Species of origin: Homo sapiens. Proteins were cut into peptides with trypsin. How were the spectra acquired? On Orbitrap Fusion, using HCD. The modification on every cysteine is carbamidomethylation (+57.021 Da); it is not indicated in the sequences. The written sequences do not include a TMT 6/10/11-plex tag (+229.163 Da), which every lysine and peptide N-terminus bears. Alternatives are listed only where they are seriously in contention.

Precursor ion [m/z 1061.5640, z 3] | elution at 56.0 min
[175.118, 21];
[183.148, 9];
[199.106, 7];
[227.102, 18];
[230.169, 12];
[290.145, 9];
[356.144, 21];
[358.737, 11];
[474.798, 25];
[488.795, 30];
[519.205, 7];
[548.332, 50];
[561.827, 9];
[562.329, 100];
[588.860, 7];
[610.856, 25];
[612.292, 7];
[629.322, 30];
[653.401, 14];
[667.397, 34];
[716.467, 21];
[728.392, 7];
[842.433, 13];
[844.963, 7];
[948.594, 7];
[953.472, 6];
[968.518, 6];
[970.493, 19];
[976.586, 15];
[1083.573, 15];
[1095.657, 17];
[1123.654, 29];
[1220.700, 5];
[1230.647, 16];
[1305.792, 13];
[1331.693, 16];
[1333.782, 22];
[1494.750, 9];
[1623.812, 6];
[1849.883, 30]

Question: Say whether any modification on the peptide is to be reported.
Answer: None to report.

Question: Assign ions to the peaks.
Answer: y(1) at 175.12; y(2) at 290.15; y(5) at 629.32; y(6) at 728.39; y(7) at 842.43; y(8) at 970.49; y(9) at 1083.57; y(10) at 1230.65; y(11) at 1331.69; y(12) at 1494.75; y(15) at 1849.88; b(2) at 716.47; b(2)++ at 358.74; b(4) at 976.59; b(4)++ at 488.80; b(5) at 1123.65; b(5)++ at 562.33; b(6) at 1220.70; b(6)++ at 610.86; b(7) at 1333.78; b(7)++ at 667.40; b(10)++ at 844.96; y(5)-NH3 at 612.29; y(8)-NH3 at 953.47; a(4) at 948.59; a(5) at 1095.66; a(7) at 1305.79; internal PE-CO at 199.11; internal PE at 227.10; internal PEE at 356.14; internal PEEY at 519.21; intact tag at 230.17

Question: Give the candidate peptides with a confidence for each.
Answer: EKPYFPIPEEYTFIQNVPLEDR, 0.99

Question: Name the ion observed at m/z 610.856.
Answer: You are looking at b(6)++ at m/z 610.856, which corresponds to the first 6 residues (EKPYFP), charge 2+.

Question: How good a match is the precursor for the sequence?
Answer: Using the theoretical m/z of 1061.5653, one obtains an error of -1.2 ppm.

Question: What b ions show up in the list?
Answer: b2, b4, b5, b6, b7 and b10.